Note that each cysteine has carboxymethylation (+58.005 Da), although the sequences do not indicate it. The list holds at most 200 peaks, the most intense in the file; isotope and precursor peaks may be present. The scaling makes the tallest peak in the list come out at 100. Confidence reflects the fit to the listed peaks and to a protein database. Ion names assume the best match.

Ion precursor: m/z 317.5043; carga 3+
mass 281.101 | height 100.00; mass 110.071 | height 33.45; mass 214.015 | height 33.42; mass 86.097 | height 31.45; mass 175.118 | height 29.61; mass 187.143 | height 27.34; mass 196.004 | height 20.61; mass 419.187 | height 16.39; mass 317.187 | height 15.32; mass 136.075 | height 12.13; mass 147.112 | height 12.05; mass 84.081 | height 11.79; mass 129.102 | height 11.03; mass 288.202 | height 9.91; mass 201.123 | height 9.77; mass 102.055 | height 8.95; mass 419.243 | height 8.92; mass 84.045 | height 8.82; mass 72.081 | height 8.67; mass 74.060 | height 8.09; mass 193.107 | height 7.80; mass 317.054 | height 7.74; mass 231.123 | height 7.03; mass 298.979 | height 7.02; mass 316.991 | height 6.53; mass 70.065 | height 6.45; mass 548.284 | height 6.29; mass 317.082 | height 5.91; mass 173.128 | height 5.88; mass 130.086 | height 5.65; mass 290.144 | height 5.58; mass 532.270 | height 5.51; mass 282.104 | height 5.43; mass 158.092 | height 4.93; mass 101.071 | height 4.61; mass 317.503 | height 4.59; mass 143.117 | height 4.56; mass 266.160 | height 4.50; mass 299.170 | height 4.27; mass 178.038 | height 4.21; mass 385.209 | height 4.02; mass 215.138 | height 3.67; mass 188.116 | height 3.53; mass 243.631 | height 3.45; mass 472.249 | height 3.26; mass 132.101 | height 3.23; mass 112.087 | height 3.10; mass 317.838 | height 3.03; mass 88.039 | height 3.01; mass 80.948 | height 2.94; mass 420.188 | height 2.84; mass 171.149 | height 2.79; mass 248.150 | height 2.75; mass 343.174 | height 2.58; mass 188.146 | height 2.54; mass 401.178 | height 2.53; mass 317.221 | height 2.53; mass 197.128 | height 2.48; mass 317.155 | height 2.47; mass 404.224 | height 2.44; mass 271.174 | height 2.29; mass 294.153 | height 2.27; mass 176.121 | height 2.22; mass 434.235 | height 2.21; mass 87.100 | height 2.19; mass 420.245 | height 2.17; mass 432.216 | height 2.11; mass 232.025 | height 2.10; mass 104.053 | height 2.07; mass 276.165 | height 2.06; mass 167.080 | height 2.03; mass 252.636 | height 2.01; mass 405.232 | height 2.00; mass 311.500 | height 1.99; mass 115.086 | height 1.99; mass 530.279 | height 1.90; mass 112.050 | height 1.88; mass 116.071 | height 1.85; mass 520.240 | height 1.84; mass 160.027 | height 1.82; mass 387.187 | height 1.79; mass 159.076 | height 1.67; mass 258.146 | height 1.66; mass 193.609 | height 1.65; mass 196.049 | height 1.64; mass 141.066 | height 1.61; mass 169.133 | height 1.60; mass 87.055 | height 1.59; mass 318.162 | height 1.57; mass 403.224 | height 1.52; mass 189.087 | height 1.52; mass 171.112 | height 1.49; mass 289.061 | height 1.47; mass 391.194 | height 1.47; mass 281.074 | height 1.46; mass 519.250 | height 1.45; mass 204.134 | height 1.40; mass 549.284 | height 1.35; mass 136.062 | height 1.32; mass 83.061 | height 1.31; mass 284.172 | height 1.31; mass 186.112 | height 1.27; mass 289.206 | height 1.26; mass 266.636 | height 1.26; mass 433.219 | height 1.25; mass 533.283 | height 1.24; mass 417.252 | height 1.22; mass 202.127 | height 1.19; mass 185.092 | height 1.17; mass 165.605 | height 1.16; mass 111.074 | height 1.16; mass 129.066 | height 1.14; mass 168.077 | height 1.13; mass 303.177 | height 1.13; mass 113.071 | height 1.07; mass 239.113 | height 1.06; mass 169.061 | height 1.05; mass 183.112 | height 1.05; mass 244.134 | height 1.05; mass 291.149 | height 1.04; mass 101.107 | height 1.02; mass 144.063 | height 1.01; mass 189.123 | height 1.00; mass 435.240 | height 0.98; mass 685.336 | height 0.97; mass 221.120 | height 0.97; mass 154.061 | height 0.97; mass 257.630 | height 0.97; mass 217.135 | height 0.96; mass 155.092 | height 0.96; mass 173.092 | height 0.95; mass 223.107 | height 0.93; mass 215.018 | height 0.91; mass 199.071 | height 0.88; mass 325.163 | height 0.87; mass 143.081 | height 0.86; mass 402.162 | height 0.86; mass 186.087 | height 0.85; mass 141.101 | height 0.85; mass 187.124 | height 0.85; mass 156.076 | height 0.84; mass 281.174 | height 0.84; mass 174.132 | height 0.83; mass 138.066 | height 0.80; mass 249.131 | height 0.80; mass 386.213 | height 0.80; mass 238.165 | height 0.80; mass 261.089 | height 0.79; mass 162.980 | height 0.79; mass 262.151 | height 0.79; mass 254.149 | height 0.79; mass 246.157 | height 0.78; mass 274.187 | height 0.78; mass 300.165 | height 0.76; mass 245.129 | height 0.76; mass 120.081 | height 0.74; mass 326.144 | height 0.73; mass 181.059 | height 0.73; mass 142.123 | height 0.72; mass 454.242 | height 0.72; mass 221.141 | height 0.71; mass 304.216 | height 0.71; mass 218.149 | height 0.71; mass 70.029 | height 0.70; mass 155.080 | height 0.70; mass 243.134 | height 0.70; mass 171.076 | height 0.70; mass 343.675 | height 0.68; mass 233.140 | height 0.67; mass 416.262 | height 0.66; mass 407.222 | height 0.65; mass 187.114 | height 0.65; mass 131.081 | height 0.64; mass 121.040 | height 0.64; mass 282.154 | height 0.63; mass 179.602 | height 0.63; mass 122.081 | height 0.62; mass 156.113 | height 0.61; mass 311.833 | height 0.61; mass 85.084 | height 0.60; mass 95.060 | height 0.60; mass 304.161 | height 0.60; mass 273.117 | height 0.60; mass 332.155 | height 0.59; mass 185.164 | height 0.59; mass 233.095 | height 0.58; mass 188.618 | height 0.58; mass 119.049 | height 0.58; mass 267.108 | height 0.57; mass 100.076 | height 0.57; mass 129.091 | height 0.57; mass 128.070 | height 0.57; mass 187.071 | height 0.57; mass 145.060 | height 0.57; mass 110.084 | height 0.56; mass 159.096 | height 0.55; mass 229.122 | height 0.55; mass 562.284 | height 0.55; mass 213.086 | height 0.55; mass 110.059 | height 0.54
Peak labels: 84.045 -> imm. E-H2O; 84.081 -> imm. K-NH3; 85.084 -> imm. K-NH3 iso1; 86.097 -> imm. L/I; 87.100 -> imm. L/I iso1; 101.107 -> imm. K; 102.055 -> imm. E; 104.053 -> imm. M; 110.071 -> imm. H; 111.074 -> imm. H iso1; 112.087 -> imm. R-NH3; 158.092 -> y1-NH3; 159.096 -> y1-NH3 iso1; 175.118 -> y1; 176.121 -> y1 iso1; 193.107 -> b3-H2O++; 193.609 -> b3-H2O++ iso1; 238.165 -> a2; 248.150 -> b2-H2O; 249.131 -> b2-NH3; 257.630 -> b4-H2O++; 266.160 -> b2; 266.636 -> b4++; 271.174 -> y2-NH3; 288.202 -> y2; 289.206 -> y2 iso1; 311.500 -> parent-H2O+++; 311.833 -> parent-H2O+++ iso1; 317.503 -> parent+++; 317.838 -> parent+++ iso1; 332.155 -> b5++; 343.174 -> y5++; 343.675 -> y5++ iso1; 385.209 -> b3-H2O; 386.213 -> b3-H2O iso1; 403.224 -> b3; 407.222 -> y6++; 419.243 -> y3; 420.245 -> y3 iso1; 530.279 -> y4-H2O; 532.270 -> b4; 548.284 -> y4; 549.284 -> y4 iso1; 685.336 -> y5
ID: HKHEMLR
Estimated confidence: almost certain
Share of listed intensity explained: 30%
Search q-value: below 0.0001
Protein: ATPase family AAA domain-containing protein 3A isoform 2 (ATAD3A, U3D8L8)
Residues: 182-188
Species: Callithrix jacchus
Precursor neutral mass: 949.491 Da
Order not fixed by the main ion series: none

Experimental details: Species in the dataset: Callithrix jacchus and Mus musculus. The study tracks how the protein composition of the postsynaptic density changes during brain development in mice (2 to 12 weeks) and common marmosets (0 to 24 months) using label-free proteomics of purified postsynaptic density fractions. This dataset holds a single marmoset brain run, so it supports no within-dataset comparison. Recorded for this sample: health: normal; time: adult; extract: postsynaptic density fraction. The proteins were cleaved with trypsin. Run on Q Exactive HF-X, fragmented with HCD.